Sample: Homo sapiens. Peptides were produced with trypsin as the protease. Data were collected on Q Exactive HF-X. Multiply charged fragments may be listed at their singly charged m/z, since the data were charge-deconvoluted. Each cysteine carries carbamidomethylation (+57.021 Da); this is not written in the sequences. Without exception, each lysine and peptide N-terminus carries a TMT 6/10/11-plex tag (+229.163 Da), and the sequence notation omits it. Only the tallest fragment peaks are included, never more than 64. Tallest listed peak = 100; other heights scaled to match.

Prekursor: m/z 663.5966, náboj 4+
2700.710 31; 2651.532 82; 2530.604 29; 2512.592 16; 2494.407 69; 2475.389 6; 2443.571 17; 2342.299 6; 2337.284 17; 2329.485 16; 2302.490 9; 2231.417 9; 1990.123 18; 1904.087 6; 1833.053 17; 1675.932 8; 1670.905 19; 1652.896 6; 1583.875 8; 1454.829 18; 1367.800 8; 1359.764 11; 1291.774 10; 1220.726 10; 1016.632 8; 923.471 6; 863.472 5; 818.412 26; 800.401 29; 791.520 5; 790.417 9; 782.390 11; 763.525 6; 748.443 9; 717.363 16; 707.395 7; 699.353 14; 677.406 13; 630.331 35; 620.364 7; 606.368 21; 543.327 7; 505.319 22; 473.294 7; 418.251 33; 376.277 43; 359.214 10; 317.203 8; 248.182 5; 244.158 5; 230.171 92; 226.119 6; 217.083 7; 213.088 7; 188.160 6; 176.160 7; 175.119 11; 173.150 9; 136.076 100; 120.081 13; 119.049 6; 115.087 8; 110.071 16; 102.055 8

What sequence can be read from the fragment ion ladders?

The precursor's neutral mass is 2650.357 Da, given m/z 663.5966 and charge 4+.

y ions: C-terminus first, starting mass water plus a proton (19.018):
y1 376.277: +357.259 = K(+229.16)
y2 505.319: +129.042 = E
y3 606.368: +101.049 = T
y4 677.406: +71.038 = A
y5 748.443: +71.037 = A
y6 863.472: +115.029 = D
y7 1220.726: +357.254 = K(+229.16)
y8 1367.800: +147.074 = F
y9 1454.829: +87.029 = S
y10 1583.875: +129.046 = E
y11 1670.905: +87.030 = S
Beyond the last y ion, up to the whole peptide (MH+): 980.46 = residues left unassigned

With a proton (1.007) as the starting point, the b ladder from the N-terminus reads:
b1 317.203: +316.196 = S with the terminal +229.16
b2 418.251: +101.048 = T
b4 630.331: +212.080 = a gap, perhaps D + P
b5 717.363: +87.032 = S
b6 818.412: +101.049 = T

b 818.412 plus y 1670.905 differs from the neutral mass plus two protons by 163.05 = Y

Together the steps give ST(212.080 Da)STYSESFKDAATEK, with each open stretch written as its mass.

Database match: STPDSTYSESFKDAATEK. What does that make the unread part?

Gap 212.080 -> PD (212.080)
Calculated mass 2650.358 Da; observed 2650.357 Da.

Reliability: 99%
Labelled peaks: y1 (376.28), y2 (505.32), y3 (606.37), y4 (677.41), y5 (748.44), y6 (863.47), y7 (1220.73), y8 (1367.80), y9 (1454.83), y10 (1583.88), y11 (1670.91), b1 (317.20), b2 (418.25), b4 (630.33), b5 (717.36), b6 (818.41), y2-H2O(2+) (244.16), y11-H2O (1652.90), b5-H2O (699.35), b6-H2O (800.40), a6 (790.42), PD internal (213.09), SE internal (217.08), KD internal (473.29), FKD internal (620.36), SFKD internal (707.40), immonium E (102.06), immonium F (120.08), immonium Y (136.08), cleaved tag (230.17)